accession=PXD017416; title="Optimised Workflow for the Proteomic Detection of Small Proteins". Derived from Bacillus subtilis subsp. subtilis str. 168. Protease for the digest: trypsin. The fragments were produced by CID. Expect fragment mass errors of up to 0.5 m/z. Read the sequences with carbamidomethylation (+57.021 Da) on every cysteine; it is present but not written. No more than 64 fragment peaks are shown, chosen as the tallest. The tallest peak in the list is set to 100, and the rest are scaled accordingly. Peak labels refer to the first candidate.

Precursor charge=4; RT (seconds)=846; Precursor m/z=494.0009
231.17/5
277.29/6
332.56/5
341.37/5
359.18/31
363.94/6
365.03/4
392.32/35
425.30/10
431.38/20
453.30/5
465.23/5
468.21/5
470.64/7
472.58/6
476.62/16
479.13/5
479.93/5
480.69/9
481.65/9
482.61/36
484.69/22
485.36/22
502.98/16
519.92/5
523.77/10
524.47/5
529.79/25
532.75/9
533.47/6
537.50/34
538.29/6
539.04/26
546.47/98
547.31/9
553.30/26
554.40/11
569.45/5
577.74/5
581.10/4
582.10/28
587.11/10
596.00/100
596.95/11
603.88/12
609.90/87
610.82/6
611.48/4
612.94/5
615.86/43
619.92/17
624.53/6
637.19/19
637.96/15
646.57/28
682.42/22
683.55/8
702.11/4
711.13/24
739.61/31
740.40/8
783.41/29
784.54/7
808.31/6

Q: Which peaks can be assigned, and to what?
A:
y3 359.18
y5 553.30
y6 682.42
y7 783.41
y7(2+) 392.32
y9(2+) 485.36
b8(2+) 502.98
b9(2+) 546.47
b10(2+) 596.00
b11(2+) 646.57
b11(3+) 431.38
b12(2+) 711.13
b13(2+) 739.61
b16(3+) 609.90
b9-H2O(2+) 537.50
y5 13C 554.40
y6 13C 683.55
y7 13C 784.54

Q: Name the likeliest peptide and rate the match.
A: NRRLFTSESVTEGHPDK (0.99)

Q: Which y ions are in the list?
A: y3, y5, y6, y7 and y9.

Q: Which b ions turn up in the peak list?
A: b8, b9, b10, b11, b12, b13 and b16.

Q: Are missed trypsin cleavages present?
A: 2 altogether: after R2 and R3.

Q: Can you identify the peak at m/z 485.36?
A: m/z 485.36 is assigned as y9(2+), that is, the last 9 residues (SVTEGHPDK), charge 2+.